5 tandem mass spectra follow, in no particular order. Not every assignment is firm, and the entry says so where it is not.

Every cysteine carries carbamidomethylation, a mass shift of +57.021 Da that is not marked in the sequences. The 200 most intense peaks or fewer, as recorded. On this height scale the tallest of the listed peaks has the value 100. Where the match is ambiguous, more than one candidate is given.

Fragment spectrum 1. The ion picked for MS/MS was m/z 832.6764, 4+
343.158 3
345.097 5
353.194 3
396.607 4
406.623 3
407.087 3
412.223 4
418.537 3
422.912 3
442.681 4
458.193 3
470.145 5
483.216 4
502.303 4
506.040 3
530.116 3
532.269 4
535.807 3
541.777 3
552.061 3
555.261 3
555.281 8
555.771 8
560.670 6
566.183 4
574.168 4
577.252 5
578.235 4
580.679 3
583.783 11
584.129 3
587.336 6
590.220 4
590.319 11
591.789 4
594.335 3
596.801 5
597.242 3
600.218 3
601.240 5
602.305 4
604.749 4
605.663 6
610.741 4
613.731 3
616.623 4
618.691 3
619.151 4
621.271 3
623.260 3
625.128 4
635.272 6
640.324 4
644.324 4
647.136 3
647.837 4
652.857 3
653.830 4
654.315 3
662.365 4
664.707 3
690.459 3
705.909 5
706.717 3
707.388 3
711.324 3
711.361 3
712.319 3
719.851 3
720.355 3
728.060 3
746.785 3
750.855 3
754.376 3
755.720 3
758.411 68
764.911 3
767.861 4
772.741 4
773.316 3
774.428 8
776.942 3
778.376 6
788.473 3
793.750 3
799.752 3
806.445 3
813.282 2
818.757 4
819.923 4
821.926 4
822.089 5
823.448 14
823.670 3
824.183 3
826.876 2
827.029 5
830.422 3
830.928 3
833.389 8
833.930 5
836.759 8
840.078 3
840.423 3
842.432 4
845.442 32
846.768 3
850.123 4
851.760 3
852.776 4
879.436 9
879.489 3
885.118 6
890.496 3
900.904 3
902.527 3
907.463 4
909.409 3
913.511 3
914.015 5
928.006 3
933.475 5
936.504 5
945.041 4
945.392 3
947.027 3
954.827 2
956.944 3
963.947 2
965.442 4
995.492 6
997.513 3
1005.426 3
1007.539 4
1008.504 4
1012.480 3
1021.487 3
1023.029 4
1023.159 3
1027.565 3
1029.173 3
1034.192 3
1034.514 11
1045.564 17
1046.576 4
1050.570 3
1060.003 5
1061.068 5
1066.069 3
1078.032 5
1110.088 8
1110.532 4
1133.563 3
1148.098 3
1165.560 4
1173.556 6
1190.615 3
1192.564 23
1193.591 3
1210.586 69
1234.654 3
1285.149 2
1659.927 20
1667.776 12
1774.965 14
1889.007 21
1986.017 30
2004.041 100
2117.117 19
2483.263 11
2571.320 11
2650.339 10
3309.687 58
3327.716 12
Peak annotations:
590.319 → y5
758.411 → y7
845.442 → y8
1045.564 → y10
587.336 → y11++
1659.927 → y15
1774.965 → y16
1889.007 → y17
2004.041 → y18
2117.117 → y19
954.827 → y26+++
1034.192 → y28+++
823.448 → b7
412.223 → b7++
995.492 → b9
555.281 → b10++
1210.586 → b11
719.851 → b13++
1667.776 → b15
1285.149 → b23++
644.324 → y6-NH3
1027.565 → y10-H2O
879.489 → y16-NH3++
936.504 → y17-NH3++
1986.017 → y18-H2O
1050.570 → y19-NH3++
1192.564 → b11-H2O
596.801 → b11-H2O++
653.830 → b12-NH3++
711.324 → b13-NH3++
767.861 → b14-H2O++
1012.480 → b18-NH3++
343.158 → internal-LDN
502.303 → internal-M[+15.9949]LIK
720.355 → b13++ iso1
1046.576 → y10 iso1
Ranked matches:
#1 IITHPNFN[+0.9840]GNTLDNDIM[+15.9949]LIKLSSPATLNSR with an M+1 precursor [70%]
#2 IITHPNFN[+0.9840]GNTLDN[+0.9840]DIM[+15.9949]LIKLSSPATLNSR [20%]
Protein: Trypsin (P00761) | Location: 78-107

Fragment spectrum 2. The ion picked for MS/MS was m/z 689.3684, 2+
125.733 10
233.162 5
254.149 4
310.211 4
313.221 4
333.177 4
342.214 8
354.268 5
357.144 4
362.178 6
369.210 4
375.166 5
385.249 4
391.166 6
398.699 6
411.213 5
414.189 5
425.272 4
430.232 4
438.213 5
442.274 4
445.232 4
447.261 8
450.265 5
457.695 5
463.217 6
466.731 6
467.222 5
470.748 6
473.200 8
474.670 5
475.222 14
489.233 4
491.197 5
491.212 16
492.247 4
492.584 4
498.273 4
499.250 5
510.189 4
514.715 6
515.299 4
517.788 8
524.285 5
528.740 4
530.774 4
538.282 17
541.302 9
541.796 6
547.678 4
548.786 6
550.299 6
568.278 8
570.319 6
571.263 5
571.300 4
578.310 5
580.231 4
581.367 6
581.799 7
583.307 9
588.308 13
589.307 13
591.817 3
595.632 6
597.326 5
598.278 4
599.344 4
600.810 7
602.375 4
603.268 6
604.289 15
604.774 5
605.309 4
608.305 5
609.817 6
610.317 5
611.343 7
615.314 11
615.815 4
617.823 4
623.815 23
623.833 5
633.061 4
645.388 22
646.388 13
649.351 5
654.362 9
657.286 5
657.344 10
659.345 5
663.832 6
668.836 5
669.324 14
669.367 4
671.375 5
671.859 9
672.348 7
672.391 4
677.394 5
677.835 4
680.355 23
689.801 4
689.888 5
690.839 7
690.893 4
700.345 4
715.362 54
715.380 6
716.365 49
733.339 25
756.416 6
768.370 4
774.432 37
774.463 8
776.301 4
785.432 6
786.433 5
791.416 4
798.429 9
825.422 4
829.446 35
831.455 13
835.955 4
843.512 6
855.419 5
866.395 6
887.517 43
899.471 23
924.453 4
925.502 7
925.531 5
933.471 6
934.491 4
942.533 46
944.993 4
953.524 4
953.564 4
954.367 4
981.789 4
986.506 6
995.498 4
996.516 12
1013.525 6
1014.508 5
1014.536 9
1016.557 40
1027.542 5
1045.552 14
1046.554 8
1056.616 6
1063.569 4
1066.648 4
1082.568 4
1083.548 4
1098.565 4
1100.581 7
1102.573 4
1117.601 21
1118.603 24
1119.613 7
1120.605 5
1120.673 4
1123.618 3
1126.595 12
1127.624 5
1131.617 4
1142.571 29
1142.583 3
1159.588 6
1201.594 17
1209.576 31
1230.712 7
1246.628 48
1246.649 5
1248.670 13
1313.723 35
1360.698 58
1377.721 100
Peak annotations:
333.177 → y3
645.388 → y6
774.432 → y7
887.517 → y8
1016.557 → y9
1117.601 → y10
491.212 → b4
604.289 → b5
733.339 → b6
1045.552 → b9
1159.588 → b10
1246.628 → b11
623.815 → b11++
756.416 → y7-H2O
1100.581 → y10-NH3
550.299 → y10-H2O++
473.200 → b4-H2O
1027.542 → b9-H2O
1142.571 → b10-NH3
571.300 → b10-H2O++
463.217 → a4
680.355 → prec-H2O++
1377.721 → prec
313.221 → internal-KAL
646.388 → y6 iso1
1046.554 → b9 iso1
1118.603 → y10 iso1
1119.613 → y10 iso2
Ranked matches:
#1 M[+15.9949]LTELEKALNSI [99%]
Mods: oxidation on M1 | Error: +0.1 ppm | Intensity explained: 33% | Cleavages seen: 8 of 11 | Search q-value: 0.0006 | Protein: Protein S100-A8 (S100A8, P05109) | Location: 1-12 | Cleavage: one end was not made by the enzyme | Order not fixed by the main ion series: M1-L2, K7-L9

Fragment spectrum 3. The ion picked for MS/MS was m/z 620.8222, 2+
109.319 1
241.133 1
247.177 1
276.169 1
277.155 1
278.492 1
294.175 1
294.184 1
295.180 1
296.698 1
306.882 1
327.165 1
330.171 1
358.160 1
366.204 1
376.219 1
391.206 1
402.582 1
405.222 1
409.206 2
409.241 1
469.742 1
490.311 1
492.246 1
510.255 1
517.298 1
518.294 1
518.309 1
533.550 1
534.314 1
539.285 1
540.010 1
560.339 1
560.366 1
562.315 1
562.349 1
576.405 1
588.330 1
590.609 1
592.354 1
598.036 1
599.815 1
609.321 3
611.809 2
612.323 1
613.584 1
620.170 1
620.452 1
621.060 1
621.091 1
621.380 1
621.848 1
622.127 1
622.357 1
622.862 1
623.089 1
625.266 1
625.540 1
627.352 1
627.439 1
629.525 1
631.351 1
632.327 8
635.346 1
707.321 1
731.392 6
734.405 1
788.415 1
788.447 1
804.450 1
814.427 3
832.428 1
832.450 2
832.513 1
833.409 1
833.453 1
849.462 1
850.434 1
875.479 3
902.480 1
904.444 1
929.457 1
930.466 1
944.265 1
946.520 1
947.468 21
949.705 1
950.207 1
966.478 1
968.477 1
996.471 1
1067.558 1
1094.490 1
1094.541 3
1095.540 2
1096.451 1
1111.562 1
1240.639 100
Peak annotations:
294.184 → y2
409.206 → y3
510.255 → y4
731.392 → b7
366.204 → b7++
832.450 → b8
947.468 → b9
1094.541 → b10
276.169 → y2-H2O
277.155 → y2-NH3
492.246 → y4-H2O
814.427 → b8-H2O
929.457 → b9-H2O
804.450 → a8
611.809 → prec-H2O++
612.323 → prec-NH3++
1240.639 → prec
833.453 → b8 iso1
930.466 → b9-H2O iso1
1095.540 → b10 iso1
Ranked matches:
#1 LSSTVKDTN[+0.9840]FK [90%]
Mods: deamidation on N9 | Error: -3.9 ppm | Intensity explained: 80% | Cleavages seen: 4 of 10 | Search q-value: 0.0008 | Protein: Titin (TTN, Q8WZ42) | Location: 14760-14770 | Order not fixed by the main ion series: L1-D7

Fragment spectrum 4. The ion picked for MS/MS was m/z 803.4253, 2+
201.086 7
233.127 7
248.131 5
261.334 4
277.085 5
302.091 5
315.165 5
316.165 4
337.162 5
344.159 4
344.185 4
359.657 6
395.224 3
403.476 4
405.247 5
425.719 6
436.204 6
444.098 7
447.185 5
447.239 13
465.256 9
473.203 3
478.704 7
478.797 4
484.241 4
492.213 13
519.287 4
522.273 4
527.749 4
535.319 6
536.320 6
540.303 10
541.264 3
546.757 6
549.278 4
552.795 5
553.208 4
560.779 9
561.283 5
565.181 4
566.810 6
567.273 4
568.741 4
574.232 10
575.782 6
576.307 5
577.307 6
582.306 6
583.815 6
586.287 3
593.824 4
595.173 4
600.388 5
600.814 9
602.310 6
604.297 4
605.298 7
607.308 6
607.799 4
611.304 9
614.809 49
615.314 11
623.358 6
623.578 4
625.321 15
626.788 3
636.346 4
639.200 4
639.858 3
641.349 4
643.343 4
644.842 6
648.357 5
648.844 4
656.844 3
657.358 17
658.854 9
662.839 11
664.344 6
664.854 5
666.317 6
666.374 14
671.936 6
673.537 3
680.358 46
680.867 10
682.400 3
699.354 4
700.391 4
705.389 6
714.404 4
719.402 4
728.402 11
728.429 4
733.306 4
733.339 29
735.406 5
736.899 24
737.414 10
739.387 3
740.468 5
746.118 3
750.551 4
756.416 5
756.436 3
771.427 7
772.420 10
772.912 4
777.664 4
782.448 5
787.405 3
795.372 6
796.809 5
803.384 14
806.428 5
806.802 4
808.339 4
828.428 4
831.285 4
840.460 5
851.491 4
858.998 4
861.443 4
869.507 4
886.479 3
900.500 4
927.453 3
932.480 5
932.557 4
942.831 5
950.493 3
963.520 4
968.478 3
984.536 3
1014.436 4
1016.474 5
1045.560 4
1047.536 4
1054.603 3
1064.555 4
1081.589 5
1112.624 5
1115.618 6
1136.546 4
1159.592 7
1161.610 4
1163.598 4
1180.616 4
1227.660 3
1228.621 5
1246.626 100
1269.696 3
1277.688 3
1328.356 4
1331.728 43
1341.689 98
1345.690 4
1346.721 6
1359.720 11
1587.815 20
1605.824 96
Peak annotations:
447.239 → y4
1115.618 → y10
1345.690 → y12
604.297 → b5
733.339 → b6
861.443 → b7
932.480 → b8
1045.560 → b9
1159.592 → b10
1246.626 → b11
1359.720 → b12
680.358 → b12++
736.899 → b13++
984.536 → y9-H2O
1227.660 → y11-NH3
664.344 → y12-H2O++
344.159 → b3-H2O
473.203 → b4-H2O
586.287 → b5-H2O
1228.621 → b11-H2O
614.809 → b11-H2O++
1341.689 → b12-H2O
233.127 → a2
1605.824 → prec
315.165 → internal-LNS
615.314 → b11-H2O++ iso1
Ranked matches:
#1 M[+15.9949]LTELEKALNSIID [98%]
Mods: oxidation on M1 | Error: +1.8 ppm | Intensity explained: 42% | Cleavages seen: 11 of 13 | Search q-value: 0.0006 | Protein: Protein S100-A8 (S100A8, P05109) | Location: 1-14 | Cleavage: one end was not made by the enzyme | Order not fixed by the main ion series: M1-L2, T3-E4

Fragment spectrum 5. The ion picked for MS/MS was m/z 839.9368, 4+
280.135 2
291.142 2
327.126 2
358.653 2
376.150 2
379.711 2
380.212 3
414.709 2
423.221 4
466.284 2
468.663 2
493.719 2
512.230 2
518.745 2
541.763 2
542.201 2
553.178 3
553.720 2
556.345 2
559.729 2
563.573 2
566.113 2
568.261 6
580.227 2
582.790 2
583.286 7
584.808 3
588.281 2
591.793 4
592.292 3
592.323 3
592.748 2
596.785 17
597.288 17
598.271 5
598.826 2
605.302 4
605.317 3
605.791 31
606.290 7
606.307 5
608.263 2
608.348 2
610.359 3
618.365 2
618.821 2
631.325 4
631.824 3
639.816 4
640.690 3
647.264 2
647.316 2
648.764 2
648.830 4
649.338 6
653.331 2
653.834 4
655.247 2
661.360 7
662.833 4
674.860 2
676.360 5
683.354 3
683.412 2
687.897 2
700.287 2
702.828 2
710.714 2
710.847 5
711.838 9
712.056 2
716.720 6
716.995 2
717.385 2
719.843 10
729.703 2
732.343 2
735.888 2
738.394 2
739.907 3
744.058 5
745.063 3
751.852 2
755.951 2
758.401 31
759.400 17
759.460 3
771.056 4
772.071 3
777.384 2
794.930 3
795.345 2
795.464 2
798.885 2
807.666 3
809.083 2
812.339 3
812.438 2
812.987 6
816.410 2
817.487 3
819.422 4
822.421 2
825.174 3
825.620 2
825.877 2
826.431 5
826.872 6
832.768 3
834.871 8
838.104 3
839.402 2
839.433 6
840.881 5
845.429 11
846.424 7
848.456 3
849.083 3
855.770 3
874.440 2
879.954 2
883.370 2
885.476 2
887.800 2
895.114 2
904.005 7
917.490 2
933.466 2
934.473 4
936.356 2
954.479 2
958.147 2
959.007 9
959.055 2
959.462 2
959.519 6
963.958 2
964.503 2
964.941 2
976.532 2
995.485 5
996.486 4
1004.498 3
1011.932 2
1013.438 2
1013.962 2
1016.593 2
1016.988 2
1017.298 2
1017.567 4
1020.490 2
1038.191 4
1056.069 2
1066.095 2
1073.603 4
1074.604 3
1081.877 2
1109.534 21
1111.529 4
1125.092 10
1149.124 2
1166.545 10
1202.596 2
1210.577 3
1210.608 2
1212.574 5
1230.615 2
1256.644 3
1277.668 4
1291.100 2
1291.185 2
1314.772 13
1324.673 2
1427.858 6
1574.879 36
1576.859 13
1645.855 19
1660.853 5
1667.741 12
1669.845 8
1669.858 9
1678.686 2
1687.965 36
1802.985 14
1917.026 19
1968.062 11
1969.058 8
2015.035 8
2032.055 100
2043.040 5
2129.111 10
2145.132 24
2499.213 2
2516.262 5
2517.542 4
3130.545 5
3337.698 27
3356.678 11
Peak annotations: no ion series assigned
Ranked matches: not identified

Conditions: This one is from Homo sapiens. Peptides were produced with trypsin as the protease. Setup: timsTOF Pro, CID.